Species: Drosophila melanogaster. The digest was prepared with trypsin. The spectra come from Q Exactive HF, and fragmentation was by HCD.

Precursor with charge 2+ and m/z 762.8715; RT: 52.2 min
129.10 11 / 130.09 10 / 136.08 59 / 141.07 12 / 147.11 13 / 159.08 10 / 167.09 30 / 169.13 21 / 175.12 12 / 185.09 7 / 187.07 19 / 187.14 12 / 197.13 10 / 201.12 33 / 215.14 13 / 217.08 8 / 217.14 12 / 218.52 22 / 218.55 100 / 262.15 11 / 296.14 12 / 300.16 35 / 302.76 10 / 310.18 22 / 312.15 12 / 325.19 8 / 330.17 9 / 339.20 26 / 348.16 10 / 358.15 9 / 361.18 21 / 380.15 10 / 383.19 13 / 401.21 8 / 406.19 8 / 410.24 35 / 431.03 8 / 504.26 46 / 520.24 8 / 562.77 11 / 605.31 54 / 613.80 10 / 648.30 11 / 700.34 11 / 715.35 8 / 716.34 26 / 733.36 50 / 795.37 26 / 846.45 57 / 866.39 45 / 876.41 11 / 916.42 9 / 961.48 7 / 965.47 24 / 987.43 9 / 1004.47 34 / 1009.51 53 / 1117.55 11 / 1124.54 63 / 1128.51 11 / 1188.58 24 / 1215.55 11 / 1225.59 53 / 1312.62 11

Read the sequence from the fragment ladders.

For the precursor at m/z 762.8715 in charge state 2+, the neutral mass is 1523.728 Da.

y series read C-terminus first; origin at water plus a proton (19.018):
y1 147.11: +128.09 = K
y2 310.18: +163.07 = Y
y3 504.26: +194.08 = H(+57.02)
y4 605.31: +101.05 = T
y5 733.36: +128.05 = Q
y6 846.45: +113.09 = L/I
y7 1009.51: +163.06 = Y
y8 1124.54: +115.03 = D
y9 1225.59: +101.05 = T
Step from the final y ion to the whole peptide (MH+): 299.15 = possibly L/I + W (order not shown)

b series, reading in from the N-terminus, initial value a proton (1.007):
b(n) 187.07: +186.06 = possibly W, or A + D, or E + G (order not shown)
b(n) 300.16: +113.09 = L/I
b(n) 401.21: +101.05 = T

Combined: {186.06}LTDYLQTH(+57.02)YK. These steps give only the mass of each gap. Each L may be isoleucine.

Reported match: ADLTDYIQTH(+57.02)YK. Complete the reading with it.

The gap of 186.06 is AD, calculated 186.064.
Its calculated mass is 1523.726 Da, and the precursor gives 1523.728.

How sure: 90%
Explained peaks: 129.10 [y(1)-18], 130.09 [y(1)-17], 136.08 [Y immonium], 147.11 [y(1)], 159.08 [a(2)], 187.07 [b(2)], 187.14 [internal LT-28], 197.13 [internal LT-18], 215.14 [internal LT], 217.08 [internal TD], 296.14 [internal TH(+57.02)], 300.16 [b(3)], 310.18 [y(2)], 312.15 [internal DLT-18], 330.17 [internal DLT], 358.15 [internal H(+57.02)Y], 380.15 [internal TDY], 383.19 [b(4)-18], 401.21 [b(4)], 504.26 [y(3)], 520.24 [internal DYIQ], 562.77 [y(8)^2], 605.31 [y(4)], 715.35 [y(5)-18], 716.34 [y(5)-17], 733.36 [y(5)], 846.45 [y(6)], 1004.47 [b(9)-17], 1009.51 [y(7)], 1124.54 [y(8)], 1225.59 [y(9)]